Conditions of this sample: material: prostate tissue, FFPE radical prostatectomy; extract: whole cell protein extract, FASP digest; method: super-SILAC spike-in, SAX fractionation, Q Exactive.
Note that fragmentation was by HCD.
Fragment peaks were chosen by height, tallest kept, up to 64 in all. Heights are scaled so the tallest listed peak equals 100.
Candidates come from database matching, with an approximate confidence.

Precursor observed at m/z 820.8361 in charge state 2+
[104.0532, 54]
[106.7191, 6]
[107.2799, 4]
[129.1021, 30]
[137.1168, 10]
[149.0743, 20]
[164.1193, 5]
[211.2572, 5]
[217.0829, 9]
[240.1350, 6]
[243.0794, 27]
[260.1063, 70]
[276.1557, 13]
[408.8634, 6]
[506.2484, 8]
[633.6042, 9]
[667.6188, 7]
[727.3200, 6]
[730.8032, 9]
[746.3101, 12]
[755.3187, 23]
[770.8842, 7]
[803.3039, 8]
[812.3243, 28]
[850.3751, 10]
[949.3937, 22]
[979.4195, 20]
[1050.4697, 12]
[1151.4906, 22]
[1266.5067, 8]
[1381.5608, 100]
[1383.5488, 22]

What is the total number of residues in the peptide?
A total of 14 residues.

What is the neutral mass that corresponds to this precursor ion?
1639.658 Da, from (m/z − 1.00728) × 2.

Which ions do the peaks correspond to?
276.1557 -> y2 +KE | 506.2484 -> y4 +TE | 850.3751 -> y7 +NET | 979.4195 -> y8 +E | 1050.4697 -> y9 +A | 1151.4906 -> y10 +T | 1381.5608 -> y12 +N(deam)D | 755.3187 -> y13++ +Q | 260.1063 -> b2 +MQ | 746.3101 -> y13-H2O++ | 243.0794 -> b2-NH3 | 812.3243 -> parent-NH3++ | 217.0829 -> int DT | 104.0532 -> imm(M)

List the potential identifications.
- MQN(deam)DTAENETTEKE - 0.99

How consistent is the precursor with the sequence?
Since the calculated m/z is 820.8332, the error works out to +3.5 ppm.